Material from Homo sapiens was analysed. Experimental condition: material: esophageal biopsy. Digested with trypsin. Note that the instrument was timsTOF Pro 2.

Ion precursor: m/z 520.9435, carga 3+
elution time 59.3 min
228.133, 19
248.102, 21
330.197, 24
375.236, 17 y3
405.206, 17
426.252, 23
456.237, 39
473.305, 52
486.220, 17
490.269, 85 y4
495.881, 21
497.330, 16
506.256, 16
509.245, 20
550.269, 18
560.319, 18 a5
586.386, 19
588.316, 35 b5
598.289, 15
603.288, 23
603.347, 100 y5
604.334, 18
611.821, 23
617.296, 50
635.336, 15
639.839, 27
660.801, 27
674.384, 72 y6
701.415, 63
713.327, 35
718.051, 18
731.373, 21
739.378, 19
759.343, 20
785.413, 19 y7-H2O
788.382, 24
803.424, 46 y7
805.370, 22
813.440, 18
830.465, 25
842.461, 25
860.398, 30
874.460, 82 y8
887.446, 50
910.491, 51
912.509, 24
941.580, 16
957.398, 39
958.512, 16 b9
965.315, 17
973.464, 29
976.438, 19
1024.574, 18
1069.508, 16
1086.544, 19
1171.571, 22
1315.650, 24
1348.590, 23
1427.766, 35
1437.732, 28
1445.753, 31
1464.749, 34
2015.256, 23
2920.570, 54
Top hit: VNKVM(+15.99)VAEALDISR, 90%
PTMs: oxidation on M5 | Explained intensity: 26% | Protein's organism: Homo sapiens | Precursor neutral mass: 1559.809 Da